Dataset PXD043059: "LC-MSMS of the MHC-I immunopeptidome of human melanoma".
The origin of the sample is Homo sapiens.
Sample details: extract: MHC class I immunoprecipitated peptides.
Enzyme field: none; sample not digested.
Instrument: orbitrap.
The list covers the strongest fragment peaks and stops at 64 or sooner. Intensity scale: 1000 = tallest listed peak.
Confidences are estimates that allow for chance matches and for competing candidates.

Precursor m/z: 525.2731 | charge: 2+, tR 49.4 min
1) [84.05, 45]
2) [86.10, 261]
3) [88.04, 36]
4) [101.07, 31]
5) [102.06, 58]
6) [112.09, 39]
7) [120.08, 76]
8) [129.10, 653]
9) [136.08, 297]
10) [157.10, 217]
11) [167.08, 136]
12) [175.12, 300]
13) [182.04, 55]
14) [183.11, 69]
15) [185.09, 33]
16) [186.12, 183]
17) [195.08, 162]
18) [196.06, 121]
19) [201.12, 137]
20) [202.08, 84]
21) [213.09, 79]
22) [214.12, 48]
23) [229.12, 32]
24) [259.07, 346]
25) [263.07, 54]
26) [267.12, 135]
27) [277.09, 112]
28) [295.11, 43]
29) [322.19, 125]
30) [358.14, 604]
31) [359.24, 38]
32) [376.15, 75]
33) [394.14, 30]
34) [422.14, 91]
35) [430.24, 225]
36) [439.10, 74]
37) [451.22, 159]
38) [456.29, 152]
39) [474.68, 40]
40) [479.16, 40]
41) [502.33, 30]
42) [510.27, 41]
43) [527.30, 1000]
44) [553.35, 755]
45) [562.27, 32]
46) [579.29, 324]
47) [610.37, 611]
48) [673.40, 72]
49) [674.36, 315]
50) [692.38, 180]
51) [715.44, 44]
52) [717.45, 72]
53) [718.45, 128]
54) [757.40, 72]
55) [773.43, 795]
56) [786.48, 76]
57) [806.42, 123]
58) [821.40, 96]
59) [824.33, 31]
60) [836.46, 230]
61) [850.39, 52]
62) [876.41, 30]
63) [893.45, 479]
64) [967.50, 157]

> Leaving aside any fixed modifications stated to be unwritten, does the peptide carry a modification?
Negative.

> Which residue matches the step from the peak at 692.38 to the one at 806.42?
Peak-to-peak difference 114.04; matches asparagine (N), residue mass 114.04.

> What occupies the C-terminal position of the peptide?
Arginine, R.

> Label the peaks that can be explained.
175.12: y1
322.19: y2
579.29: y4
692.38: y5
806.42: y6
893.45: y7
157.10: b2
562.27: y4-NH3
674.36: y5-H2O
876.41: y7-NH3
129.10: a2
84.05: Imm-E-H2O
86.10: Imm-L/I
101.07: Imm-Q
102.06: Imm-E
112.09: Imm-R-NH3
120.08: Imm-F

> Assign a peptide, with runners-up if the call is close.
* GVSNLQEFR	99%

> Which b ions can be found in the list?
b2.

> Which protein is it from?
Adiponectin receptor protein 1 (ADIPOR1, Q96A54), residues 354 to 362; it is shared, with other genes numbering 1.